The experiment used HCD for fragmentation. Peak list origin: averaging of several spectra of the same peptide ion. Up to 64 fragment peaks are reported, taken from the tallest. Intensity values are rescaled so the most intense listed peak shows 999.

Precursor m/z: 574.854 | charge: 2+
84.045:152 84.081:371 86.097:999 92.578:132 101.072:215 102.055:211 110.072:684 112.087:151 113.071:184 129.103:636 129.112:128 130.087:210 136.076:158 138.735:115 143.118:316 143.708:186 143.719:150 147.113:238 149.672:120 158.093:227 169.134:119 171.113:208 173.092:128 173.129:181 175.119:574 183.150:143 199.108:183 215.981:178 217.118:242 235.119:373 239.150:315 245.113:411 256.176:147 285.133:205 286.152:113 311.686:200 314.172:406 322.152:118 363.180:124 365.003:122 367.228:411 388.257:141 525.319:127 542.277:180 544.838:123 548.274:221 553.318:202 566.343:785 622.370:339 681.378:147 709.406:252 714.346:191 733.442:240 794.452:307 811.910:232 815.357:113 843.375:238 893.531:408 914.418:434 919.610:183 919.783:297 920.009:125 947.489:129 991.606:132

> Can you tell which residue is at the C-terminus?
R (arginine).

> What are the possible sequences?
  VRVLQHIAGR, 0.99

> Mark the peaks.
- y1, 175.119
- y5, 553.318
- y6, 681.378
- y7, 794.452
- y8, 893.531
- y9^2+, 525.319
- b2, 256.176
- b6, 733.442
- b6^2+, 367.228
- y1-NH3, 158.093
- y3-NH3, 286.152
- b2-NH3, 239.150
- precursor-NH3^2+, 566.343
- Q-NH3 immonium, 84.045
- L/I immonium, 86.097
- Q immonium, 101.072
- H immonium, 110.072
- R-NH3 immonium, 112.087
- R immonium, 129.112